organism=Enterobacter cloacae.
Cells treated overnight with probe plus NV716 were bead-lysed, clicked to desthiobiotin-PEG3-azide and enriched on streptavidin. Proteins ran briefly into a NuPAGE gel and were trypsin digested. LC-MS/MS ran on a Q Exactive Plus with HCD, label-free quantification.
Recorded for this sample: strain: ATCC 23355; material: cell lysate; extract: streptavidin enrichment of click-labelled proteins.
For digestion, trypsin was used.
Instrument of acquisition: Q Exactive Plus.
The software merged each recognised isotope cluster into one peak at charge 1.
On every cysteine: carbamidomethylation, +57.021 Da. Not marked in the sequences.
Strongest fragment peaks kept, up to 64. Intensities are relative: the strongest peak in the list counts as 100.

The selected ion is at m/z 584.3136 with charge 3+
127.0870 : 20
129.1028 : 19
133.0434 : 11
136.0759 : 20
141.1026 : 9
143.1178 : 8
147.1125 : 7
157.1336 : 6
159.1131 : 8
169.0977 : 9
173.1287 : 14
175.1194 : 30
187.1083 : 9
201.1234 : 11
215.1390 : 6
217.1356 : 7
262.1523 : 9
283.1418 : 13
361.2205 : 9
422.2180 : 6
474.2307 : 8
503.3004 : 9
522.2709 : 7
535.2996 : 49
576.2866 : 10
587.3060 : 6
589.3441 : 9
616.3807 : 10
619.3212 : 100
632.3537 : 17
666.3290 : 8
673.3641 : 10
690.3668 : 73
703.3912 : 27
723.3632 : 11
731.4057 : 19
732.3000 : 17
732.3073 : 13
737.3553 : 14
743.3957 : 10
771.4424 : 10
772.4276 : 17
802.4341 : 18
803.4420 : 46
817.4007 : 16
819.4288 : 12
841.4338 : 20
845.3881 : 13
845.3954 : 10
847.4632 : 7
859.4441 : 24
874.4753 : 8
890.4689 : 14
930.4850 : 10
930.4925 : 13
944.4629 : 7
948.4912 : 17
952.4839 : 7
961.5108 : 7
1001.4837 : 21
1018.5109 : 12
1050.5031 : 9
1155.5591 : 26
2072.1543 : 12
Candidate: VHGGALPASSAIAPFAER
Certainty: very strong, 99%
Modifications: none; Explained intensity: 36%; Bonds covered: 10 of 17; Precursor neutral mass: 1749.919 Da; Order taken from the database: V1-A5, I12-A13, F15-E17
Annotated peaks: {"PA-CO internal": 141.10, "PA internal": 169.10, "y1": 175.12, "b5": 422.22, "y4": 522.27, "b6": 535.30, "y5": 619.32, "b7": 632.35, "b8": 703.39, "y7": 803.44, "b10-H2O": 859.44, "y8": 874.48, "b11-H2O": 930.49, "b11": 948.49, "y9": 961.51}